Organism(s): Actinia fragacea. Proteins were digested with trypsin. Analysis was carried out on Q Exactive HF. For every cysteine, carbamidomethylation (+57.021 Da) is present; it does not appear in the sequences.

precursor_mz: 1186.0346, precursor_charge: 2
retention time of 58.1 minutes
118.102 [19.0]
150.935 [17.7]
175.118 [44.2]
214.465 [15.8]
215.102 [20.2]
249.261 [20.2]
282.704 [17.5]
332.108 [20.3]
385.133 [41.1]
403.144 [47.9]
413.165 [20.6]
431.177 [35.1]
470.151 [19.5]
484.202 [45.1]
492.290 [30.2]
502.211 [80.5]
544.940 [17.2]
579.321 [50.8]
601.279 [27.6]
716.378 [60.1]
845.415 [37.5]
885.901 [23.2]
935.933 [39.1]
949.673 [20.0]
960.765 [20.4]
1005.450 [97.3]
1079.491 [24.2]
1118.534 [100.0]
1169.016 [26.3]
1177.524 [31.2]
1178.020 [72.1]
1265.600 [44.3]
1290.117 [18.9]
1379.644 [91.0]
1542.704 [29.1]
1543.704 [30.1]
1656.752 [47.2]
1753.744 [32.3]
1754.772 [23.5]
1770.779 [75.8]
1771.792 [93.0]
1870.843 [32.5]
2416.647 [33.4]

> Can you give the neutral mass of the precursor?
Using (m/z − 1.00728) × 2, the mass is 2370.055 Da.

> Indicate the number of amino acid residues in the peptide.
Its length is 20 residues.

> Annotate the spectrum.
mz,ion
1118.534,y9+
1005.450,y8+
1771.792,y14+ isotope
1379.644,y11+
502.211,b5+
1770.779,y14+
1178.020,prec-NH3++ isotope
716.378,y6+
579.321,y5+
403.144,int(DDTA)
1656.752,y13+
484.202,b5-H2O+
1265.600,y10+
175.118,y1+
845.415,y7+
431.177,b4+
1177.524,prec-NH3++
492.290,y4+
1543.704,y12+ isotope
1542.704,y12+
601.279,b6+
885.901,y14++
413.165,b4-H2O+
332.108,int(DDT)
215.102,b2+

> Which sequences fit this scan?
* VDDTAVNNYNFLCEHSGFIR [90%]

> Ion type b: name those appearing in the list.
b2, b4, b5 and b6.

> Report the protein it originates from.
Vitelline membrane outer layer protein 1 homolog (LOC116292777, A0A6P8HLZ2, Actinia tenebrosa), residues 85 to 104.